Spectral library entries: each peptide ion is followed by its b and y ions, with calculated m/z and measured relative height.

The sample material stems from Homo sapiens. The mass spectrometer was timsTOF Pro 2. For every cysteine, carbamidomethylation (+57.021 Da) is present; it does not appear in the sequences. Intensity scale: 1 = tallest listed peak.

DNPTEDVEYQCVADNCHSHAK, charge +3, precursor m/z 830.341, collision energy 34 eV
<pre>
230.077 Th / 0.396 b(2)+
370.169 Th / 0.453 y(6)++
427.190 Th / 0.538 y(7)++
428.178 Th / 0.217 b(4)+
442.241 Th / 0.330 y(4)+
484.704 Th / 0.585 y(8)++
520.222 Th / 0.812 y(9)++
557.220 Th / 0.255 b(5)+
569.757 Th / 0.943 y(10)++
579.300 Th / 0.462 y(5)+
649.772 Th / 0.415 y(11)++
672.247 Th / 0.094 b(6)+
739.330 Th / 0.340 y(6)+
771.316 Th / 0.311 b(7)+
795.333 Th / 0.113 y(13)++
853.373 Th / 0.321 y(7)+
859.854 Th / 0.236 y(14)++
909.388 Th / 0.340 y(15)++
966.902 Th / 1.000 y(16)++
968.400 Th / 0.660 y(8)+
1031.423 Th / 0.189 y(17)++
1039.437 Th / 0.226 y(9)+
1081.947 Th / 0.481 y(18)++
1130.473 Th / 0.340 y(19)++
1138.506 Th / 0.490 y(10)+
1187.495 Th / 0.245 y(20)++
1191.480 Th / 0.208 b(10)+
1298.536 Th / 0.208 y(11)+
</pre>

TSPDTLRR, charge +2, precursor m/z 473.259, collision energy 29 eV
<pre>
331.220 Th / 0.463 y(2)+
444.304 Th / 0.204 y(3)+
502.214 Th / 0.185 b(5)+
545.352 Th / 1.000 y(4)+
660.379 Th / 0.833 y(5)+
757.432 Th / 0.871 y(6)+
771.400 Th / 0.963 b(7)+
</pre>

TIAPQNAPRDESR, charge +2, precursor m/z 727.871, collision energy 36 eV
<pre>
262.151 Th / 0.805 y(2)+
286.176 Th / 0.126 b(3)+
391.194 Th / 1.000 y(3)+
506.221 Th / 0.253 y(4)+
696.367 Th / 0.264 b(7)+
1064.548 Th / 0.126 b(10)+
1169.566 Th / 0.149 y(10)+
1193.591 Th / 0.483 b(11)+
</pre>

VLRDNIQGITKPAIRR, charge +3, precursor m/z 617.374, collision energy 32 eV
<pre>
306.701 Th / 0.405 y(5)++
370.748 Th / 0.259 y(6)++
421.272 Th / 0.241 y(7)++
477.814 Th / 0.216 y(8)++
506.325 Th / 0.207 y(9)++
598.331 Th / 0.336 b(5)+
612.394 Th / 1.000 y(5)+
626.896 Th / 0.250 y(11)++
668.391 Th / 0.216 b(12)++
711.415 Th / 0.095 b(6)+
741.431 Th / 0.388 y(13)++
838.502 Th / 0.284 b(15)++
841.537 Th / 0.198 y(7)+
896.495 Th / 0.836 b(8)+
1009.579 Th / 0.086 b(9)+
1110.627 Th / 0.207 b(10)+
</pre>

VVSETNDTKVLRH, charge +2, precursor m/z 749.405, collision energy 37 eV
<pre>
312.178 Th / 0.576 y(2)+
415.219 Th / 0.682 b(4)+
425.262 Th / 1.000 y(3)+
516.266 Th / 0.182 b(5)+
524.330 Th / 1.000 y(4)+
630.309 Th / 0.833 b(6)+
652.425 Th / 0.849 y(5)+
745.336 Th / 0.409 b(7)+
753.473 Th / 0.530 y(6)+
846.384 Th / 0.151 b(8)+
868.500 Th / 0.682 y(7)+
974.479 Th / 0.318 b(9)+
982.543 Th / 0.727 y(8)+
1073.547 Th / 0.151 b(10)+
1083.591 Th / 0.561 y(9)+
1186.631 Th / 0.303 b(11)+
1212.633 Th / 0.318 y(10)+
1299.665 Th / 0.424 y(11)+
</pre>

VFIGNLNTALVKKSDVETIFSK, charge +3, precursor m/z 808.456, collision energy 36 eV
<pre>
247.144 Th / 0.365 b(2)+
381.213 Th / 0.602 y(3)+
417.250 Th / 0.753 b(4)+
494.297 Th / 0.280 y(4)+
531.293 Th / 0.290 b(5)+
577.309 Th / 0.462 y(10)++
595.345 Th / 0.581 y(5)+
641.356 Th / 0.709 y(11)++
724.388 Th / 0.430 y(6)+
743.443 Th / 0.462 b(14)++
747.432 Th / 0.591 y(13)++
823.456 Th / 0.484 y(7)+
859.467 Th / 0.280 b(8)+
890.496 Th / 0.731 y(16)++
930.504 Th / 0.140 b(9)+
947.038 Th / 0.484 y(17)++
1004.060 Th / 0.516 y(18)++
1025.515 Th / 0.452 y(9)+
1032.570 Th / 1.000 y(19)++
1089.112 Th / 0.591 y(20)++
1095.612 Th / 0.247 b(20)++
1142.657 Th / 0.570 b(11)+
1162.647 Th / 0.118 y(21)++
1493.857 Th / 0.559 y(13)+
1564.895 Th / 0.591 y(14)+
</pre>

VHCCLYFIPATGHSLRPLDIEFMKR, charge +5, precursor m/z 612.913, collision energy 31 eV
<pre>
434.254 Th / 0.405 y(3)+
469.742 Th / 0.091 y(7)++
526.284 Th / 0.091 y(8)++
557.196 Th / 0.413 b(4)+
581.323 Th / 0.314 y(4)+
652.861 Th / 0.231 y(10)++
670.280 Th / 0.488 b(5)+
709.403 Th / 0.190 y(11)++
710.365 Th / 0.231 y(5)+
752.919 Th / 0.397 y(12)++
821.448 Th / 0.339 y(13)++
823.449 Th / 0.413 y(6)+
833.343 Th / 1.000 b(6)+
849.959 Th / 0.413 y(14)++
900.483 Th / 0.579 y(15)++
936.001 Th / 0.165 y(16)++
980.412 Th / 0.430 b(7)+
1148.613 Th / 0.083 y(9)+
</pre>